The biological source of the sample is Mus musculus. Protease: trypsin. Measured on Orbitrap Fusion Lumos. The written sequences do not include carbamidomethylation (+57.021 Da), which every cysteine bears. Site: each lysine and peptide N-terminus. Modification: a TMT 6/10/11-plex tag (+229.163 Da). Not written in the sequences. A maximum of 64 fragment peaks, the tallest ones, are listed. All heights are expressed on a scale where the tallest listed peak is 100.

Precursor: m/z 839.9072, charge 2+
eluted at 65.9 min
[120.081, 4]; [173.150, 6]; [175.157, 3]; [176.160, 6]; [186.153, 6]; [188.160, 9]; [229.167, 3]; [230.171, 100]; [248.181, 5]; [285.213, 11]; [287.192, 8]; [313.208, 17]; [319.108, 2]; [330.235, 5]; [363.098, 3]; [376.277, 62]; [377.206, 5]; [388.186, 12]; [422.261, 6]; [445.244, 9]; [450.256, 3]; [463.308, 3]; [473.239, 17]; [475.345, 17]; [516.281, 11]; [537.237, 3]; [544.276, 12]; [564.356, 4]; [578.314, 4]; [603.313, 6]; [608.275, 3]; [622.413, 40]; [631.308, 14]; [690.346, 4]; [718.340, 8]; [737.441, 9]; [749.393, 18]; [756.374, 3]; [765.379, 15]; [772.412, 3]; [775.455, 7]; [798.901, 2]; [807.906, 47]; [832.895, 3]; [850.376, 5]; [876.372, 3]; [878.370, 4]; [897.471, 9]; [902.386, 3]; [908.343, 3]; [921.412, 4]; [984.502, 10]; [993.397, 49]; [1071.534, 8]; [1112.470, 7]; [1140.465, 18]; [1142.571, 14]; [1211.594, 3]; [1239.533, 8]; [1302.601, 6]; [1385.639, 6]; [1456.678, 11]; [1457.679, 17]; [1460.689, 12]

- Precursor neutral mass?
  A neutral mass of 1677.800 Da follows from (m/z − 1.00728) × 2.

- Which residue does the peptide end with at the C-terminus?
  Lysine, K.

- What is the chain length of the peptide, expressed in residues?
  The peptide has 10 residues.

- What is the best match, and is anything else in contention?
  #1 M(ox)CASSCDFVK	confident

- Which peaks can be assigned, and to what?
  120.081 Imm-F, 230.171 intact tag, 319.108 internal-CAS, 363.098 internal-SCD, 376.277 y1, 377.206 b1, 473.239 b2-CH4SO, 475.345 y2, 537.237 b2, 544.276 b3-CH4SO, 608.275 b3, 622.413 y3, 631.308 b4-CH4SO, 718.340 b5-CH4SO, 737.441 y4, 807.906 precursor-CH4SO++, 878.370 b6-CH4SO, 897.471 y5, 984.502 y6, 993.397 b7-CH4SO, 1071.534 y7, 1140.465 b8-CH4SO, 1142.571 y8, 1239.533 b9-CH4SO, 1302.601 y9